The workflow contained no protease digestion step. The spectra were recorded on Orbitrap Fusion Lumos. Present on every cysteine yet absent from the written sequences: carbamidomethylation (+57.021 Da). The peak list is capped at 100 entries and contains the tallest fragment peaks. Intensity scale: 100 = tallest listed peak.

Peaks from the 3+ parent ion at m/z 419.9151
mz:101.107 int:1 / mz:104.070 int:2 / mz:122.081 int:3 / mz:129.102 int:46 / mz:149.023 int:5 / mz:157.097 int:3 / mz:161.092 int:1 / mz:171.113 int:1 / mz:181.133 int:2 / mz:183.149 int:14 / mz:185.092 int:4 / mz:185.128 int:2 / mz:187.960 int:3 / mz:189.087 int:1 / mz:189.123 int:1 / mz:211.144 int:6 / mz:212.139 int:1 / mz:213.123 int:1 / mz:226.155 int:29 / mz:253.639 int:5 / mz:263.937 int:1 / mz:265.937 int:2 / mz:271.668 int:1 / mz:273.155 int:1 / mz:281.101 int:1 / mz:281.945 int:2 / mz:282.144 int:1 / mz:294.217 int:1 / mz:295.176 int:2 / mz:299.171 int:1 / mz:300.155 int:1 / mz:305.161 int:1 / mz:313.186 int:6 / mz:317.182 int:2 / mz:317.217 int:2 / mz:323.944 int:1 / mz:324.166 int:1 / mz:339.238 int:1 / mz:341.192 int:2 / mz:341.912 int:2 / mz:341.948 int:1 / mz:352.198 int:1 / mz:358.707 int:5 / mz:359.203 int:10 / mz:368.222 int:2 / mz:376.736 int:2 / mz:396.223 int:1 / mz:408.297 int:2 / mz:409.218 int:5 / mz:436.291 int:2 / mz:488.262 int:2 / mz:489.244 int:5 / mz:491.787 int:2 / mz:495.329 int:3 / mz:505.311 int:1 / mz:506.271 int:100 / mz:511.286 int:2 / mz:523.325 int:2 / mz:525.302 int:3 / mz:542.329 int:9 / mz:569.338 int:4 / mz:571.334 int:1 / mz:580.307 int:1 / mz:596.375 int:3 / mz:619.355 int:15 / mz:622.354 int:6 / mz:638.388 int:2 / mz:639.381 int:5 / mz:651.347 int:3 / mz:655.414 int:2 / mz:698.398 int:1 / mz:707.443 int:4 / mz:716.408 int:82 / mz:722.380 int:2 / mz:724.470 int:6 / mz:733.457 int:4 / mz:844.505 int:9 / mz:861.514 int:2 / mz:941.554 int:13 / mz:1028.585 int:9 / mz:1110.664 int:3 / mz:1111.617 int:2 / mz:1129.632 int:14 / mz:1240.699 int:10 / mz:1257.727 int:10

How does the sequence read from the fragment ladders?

Neutral mass 1256.723 Da (precursor m/z 419.9151, 3+).

y series, read from the C-terminus, starting from water plus a proton (19.018):
y(n) 409.218: +390.200 = a gap of unknown composition
y(n) 506.271: +97.053 = P
y(n) 619.355: +113.084 = L/I
y(n) 716.408: +97.053 = P
y(n) 844.505: +128.097 = K
y(n) 941.554: +97.049 = P
y(n) 1028.585: +87.031 = S
y(n) 1129.632: +101.047 = T
Subtract the last y ion from the whole peptide (MH+): 128.10 = K

b series read N-terminus first; origin at a proton (1.007):
b(n) 317.182: +316.175 = a gap of unknown composition
b(n) 542.329: +225.147 = a mass that would fit K + P
b(n) 639.381: +97.052 = P

So far the sequence reads KTSPKPLP[390.200], with masses in place of the unread parts. L = Leu or Ile.

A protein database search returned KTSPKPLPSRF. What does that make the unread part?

- SRF: calculated 390.202, observed 390.200
The whole peptide comes to 1256.724 Da, against 1256.723 measured.

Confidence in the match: confident
Ion assignments:
y_3: 409.22
y_4: 506.27
y_4^2: 253.64
y_5: 619.36
y_6: 716.41
y_6^2: 358.71
y_7: 844.51
y_8: 941.55
y_9: 1028.59
y_10: 1129.63
b_3: 317.18
b_5: 542.33
b_5^2: 271.67
b_6: 639.38
b_7^2: 376.74
y_2-17: 305.16
y_4-18: 488.26
y_4-17: 489.24
y_6-18: 698.40
y_10-18: 1111.62
b_2-18: 212.14
b_2-17: 213.12
b_3-18: 299.17
b_3-17: 300.16
b_4-18: 396.22
b_5-17: 525.30
b_6-17: 622.35
b_7-17^2: 368.22
a_1: 101.11
prec: 1257.73
internal SP-28: 157.10
internal TS-28: 161.09
internal PL-28: 183.15
internal SP: 185.09
internal TS: 189.09
internal PL: 211.14
internal PK: 226.16
internal SPK-18: 295.18
internal SPK: 313.19
internal KPL: 339.24
internal PSR: 341.19
internal PKPL: 436.29